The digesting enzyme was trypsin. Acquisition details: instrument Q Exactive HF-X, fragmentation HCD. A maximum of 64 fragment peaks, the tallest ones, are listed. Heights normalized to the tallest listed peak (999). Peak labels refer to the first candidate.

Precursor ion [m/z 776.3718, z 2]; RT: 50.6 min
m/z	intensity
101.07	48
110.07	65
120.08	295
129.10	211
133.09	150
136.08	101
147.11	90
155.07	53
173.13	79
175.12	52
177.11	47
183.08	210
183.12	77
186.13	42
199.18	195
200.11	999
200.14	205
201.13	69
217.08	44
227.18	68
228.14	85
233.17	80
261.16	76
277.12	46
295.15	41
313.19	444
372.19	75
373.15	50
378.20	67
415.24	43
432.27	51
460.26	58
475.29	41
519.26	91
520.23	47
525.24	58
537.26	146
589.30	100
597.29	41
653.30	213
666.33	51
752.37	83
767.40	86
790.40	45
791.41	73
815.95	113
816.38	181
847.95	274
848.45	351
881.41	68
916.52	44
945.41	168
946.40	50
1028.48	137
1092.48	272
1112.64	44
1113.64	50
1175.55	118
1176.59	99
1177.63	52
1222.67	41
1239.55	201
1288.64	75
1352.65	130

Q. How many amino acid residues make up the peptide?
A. 14 residues long.

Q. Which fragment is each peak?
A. y1 (147.11), y4 (378.20), y5 (525.24), y7 (653.30), y9 (945.41), y10 (1092.48), y11 (1239.55), y12 (1352.65), b2 (200.11), b3 (313.19), b4 (460.26), y1-H2O (129.10), y2-H2O (186.13), y7-CH4SO (589.30), y8-CH4SO (752.37), y9-CH4SO (881.41), y10-CH4SO (1028.48), y11-CH4SO (1175.55), y12-CH4SO (1288.64), b2-NH3 (183.08), a4 (432.27), LF-CO internal (233.17), LF internal (261.16), FE internal (277.12), FF internal (295.15), immonium Q (101.07), immonium F (120.08), immonium Y (136.08)

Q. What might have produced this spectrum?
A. {"AQLFFEYGAM(ox)SSGK": "secure, 99%"}